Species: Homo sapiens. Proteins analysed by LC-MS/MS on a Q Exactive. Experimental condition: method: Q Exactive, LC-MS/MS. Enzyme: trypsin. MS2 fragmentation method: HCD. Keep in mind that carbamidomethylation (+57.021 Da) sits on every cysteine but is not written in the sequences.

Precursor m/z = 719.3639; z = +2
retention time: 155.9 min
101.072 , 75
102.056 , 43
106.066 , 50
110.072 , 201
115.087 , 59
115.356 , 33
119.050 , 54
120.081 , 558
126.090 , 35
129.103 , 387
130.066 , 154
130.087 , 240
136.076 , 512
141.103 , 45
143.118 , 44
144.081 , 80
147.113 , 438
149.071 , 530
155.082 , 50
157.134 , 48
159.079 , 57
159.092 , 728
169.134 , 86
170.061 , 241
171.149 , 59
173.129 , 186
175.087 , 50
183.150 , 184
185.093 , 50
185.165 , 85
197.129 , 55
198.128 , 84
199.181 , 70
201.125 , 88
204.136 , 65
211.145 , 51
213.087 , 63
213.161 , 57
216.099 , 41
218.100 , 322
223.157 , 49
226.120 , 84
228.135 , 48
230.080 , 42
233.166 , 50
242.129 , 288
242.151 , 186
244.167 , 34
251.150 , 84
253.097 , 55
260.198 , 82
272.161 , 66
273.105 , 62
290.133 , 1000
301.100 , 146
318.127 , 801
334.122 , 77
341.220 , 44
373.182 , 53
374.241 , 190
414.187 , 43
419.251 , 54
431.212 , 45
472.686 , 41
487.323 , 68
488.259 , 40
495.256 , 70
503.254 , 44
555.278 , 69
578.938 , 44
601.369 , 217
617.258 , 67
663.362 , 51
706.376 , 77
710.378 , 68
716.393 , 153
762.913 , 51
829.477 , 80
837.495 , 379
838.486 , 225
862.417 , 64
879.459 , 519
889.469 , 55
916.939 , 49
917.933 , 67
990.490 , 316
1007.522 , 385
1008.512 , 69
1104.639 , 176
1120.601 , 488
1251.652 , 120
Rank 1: WMIQYN[Deamidated]NLNLK - 0.98
PTMs: deamidation on N6; Precursor error: +0.7 ppm; Explained intensity: 51%; Bond coverage: 10 of 10
Annotated peaks: 147.113 y1, 260.198 y2, 374.241 y3, 487.323 y4, 601.369 y5, 716.393 y6, 879.459 y7, 1007.522 y8, 1120.601 y9, 1251.652 y10, 318.127 b2, 431.212 b3, 129.103 y1-H2O, 130.087 y1-NH3, 990.490 y8-NH3, 290.133 a2, 228.135 internal NL, 242.151 internal IQ, 341.220 internal LNL, 101.072 imm. Q, 136.076 imm. Y, 159.092 imm. W